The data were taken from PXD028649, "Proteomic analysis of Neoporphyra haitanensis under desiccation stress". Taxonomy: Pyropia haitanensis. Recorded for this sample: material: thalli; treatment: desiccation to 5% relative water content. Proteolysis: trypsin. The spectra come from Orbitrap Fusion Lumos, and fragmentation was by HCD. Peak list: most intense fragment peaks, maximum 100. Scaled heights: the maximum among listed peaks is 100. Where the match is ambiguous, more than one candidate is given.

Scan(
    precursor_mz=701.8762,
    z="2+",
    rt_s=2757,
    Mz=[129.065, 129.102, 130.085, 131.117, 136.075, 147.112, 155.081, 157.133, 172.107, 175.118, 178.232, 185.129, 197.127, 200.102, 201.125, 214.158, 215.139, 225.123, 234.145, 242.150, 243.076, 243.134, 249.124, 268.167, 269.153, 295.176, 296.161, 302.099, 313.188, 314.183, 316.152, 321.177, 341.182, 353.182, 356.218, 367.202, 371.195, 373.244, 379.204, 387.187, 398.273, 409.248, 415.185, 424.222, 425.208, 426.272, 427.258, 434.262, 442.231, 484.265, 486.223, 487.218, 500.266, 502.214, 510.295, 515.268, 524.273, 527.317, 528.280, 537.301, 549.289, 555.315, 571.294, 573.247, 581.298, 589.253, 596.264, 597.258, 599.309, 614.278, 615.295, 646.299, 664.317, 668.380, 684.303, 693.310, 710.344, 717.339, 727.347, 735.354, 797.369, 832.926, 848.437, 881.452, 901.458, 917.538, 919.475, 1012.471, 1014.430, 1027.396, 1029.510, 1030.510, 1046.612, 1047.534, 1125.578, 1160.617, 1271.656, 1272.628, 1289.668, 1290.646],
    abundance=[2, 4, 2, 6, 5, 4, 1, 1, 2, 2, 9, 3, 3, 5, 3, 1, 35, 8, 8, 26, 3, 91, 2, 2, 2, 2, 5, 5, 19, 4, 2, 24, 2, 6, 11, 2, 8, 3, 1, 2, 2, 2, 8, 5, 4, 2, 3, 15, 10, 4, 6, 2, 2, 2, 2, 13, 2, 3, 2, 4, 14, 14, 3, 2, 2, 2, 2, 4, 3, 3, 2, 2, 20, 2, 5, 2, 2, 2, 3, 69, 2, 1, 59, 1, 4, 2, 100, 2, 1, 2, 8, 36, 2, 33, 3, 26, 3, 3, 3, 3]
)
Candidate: LEIQAIADDISSK - very high
Modifications: none
Elemental formula: C60H103N15O23
Calculated monoisotopic mass: 1401.7351 Da
Error: +1.9 ppm
Matched intensity: 82%
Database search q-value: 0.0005
Precursor neutral mass: 1401.738 Da
Peak annotations:
* 129.102 = y1-H2O
* 130.085 = y1-NH3
* 147.112 = y1
* 157.133 = AI-CO internal
* 172.107 = QA-CO internal
* 185.129 = AI internal
* 200.102 = QA internal
* 201.125 = IS internal
* 214.158 = IQ-CO internal
* 215.139 = a2
* 225.123 = b2-H2O
* 234.145 = y2
* 242.150 = IQ internal
* 243.134 = b2
* 302.099 = ADD internal
* 313.188 = IQA internal
* 316.152 = DIS internal
* 321.177 = y3
* 353.182 = EIQ-H2O internal
* 356.218 = b3
* 371.195 = EIQ internal
* 415.185 = IADD internal
* 426.272 = IQAI internal
* 434.262 = y4
* 442.231 = EIQA internal
* 515.268 = y10-H2O++
* 524.273 = y10++
* 527.317 = a5
* 537.301 = b5-H2O
* 549.289 = y5
* 555.315 = b5
* 664.317 = y6
* 717.339 = y7-H2O
* 735.354 = y7
* 848.437 = y8
* 901.458 = y9-H2O
* 919.475 = y9
* 1030.510 = y10-NH3
* 1047.534 = y10
* 1160.617 = y11
* 1271.656 = y12-H2O
* 1272.628 = y12-NH3
* 1289.668 = y12